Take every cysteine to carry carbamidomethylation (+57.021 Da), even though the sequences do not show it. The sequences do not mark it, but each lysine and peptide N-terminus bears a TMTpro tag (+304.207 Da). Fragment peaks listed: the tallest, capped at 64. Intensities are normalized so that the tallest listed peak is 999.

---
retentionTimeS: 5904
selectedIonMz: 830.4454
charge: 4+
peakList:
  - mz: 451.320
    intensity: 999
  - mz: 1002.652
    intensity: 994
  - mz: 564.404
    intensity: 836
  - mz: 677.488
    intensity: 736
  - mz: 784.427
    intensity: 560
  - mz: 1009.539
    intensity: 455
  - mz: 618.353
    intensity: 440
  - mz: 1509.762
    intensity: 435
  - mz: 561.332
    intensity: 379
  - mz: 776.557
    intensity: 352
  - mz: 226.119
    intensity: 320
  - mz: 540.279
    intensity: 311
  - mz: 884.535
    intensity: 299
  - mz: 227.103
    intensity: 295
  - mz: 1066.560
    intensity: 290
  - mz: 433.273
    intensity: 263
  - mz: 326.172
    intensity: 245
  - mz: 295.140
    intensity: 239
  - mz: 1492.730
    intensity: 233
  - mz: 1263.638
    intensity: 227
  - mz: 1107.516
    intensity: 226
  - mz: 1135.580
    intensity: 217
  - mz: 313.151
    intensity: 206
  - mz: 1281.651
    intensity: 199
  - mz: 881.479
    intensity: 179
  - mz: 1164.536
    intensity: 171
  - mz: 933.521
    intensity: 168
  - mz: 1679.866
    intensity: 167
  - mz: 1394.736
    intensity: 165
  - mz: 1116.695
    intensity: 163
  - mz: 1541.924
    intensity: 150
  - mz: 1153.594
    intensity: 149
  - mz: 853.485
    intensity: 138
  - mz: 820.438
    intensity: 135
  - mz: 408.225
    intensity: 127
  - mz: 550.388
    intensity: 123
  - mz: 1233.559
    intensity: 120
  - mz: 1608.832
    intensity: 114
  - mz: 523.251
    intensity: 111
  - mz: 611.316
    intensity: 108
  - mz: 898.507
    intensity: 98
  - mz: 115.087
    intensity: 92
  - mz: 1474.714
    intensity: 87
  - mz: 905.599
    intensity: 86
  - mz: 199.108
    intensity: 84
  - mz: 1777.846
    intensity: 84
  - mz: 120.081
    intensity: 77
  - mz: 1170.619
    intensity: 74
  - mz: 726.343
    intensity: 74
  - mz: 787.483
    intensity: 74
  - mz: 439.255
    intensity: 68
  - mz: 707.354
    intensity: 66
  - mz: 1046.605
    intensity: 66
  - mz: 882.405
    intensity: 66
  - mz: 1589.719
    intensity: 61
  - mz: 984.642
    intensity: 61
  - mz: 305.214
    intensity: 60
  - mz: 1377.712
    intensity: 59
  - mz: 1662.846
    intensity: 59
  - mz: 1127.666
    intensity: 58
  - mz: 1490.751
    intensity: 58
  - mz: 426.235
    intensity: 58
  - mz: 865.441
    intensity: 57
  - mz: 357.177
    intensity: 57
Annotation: 451.320 [y(1) +K]; 564.404 [y(2) +L]; 677.488 [y(3) +L]; 776.557 [y(4) +V]; 905.599 [y(5) +E]; 1002.652 [y(6) +P]; 1116.695 [y(7) +N]; 1541.924 [y(11)]; 433.273 [b(1) +Q]; 561.332 [b(2) +Q]; 618.353 [b(3) +G]; 882.405 [b(5) +PS(+79.97)]; 1107.516 [b(7) +PQ]; 1164.536 [b(8) +G]; 1777.846 [b(14)]; 984.642 [y(6)-H2O]; 784.427 [b(5)-H3PO4]; 881.479 [b(6)-H3PO4]; 1009.539 [b(7)-H3PO4]; 1066.560 [b(8)-H3PO4]; 1153.594 [b(9)-H3PO4]; 1233.559 [b(9)-H2O]; 1281.651 [b(10)-H3PO4]; 1394.736 [b(11)-H3PO4]; 1474.714 [b(11)-H2O]; 1509.762 [b(12)-H3PO4]; 1589.719 [b(12)-H2O]; 1608.832 [b(13)-H3PO4]; 1679.866 [b(14)-H3PO4]; 199.108 [internal PE-CO]; 226.119 [internal PQ]; 227.103 [internal PE]; 295.140 [internal PQS-H2O]; 313.151 [internal PQS]; 326.172 [internal PEV]; 357.177 [internal QLD]; 426.235 [internal PQSL]; 439.255 [internal PEVL]; 540.279 [internal PQSLN]; 611.316 [internal PQGSQL]; 305.214 [tag ion]
Candidate: QQGPS(+79.97)PQGSQLDVAPQSLNPEVLLK
Conf.: 0.98
Mods: phosphorylation on S5; Elemental formula: C130[13C]14H239N34[15N]4O48P; Theoretical neutral mass: 3317.7518 Da; Mass error: +0.2 ppm; Bonds covered: 14 of 24

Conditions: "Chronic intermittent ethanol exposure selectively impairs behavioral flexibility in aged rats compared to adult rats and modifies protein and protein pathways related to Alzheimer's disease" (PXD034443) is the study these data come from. The sample comes from Rattus norvegicus. Conditions of this sample: material: hippocampus; time: young adult (8 weeks old at start); tmt mix: ethanol gavage and water gavage rats; fraction: 20. Proteolysis: trypsin. The spectra were recorded on Q Exactive HF.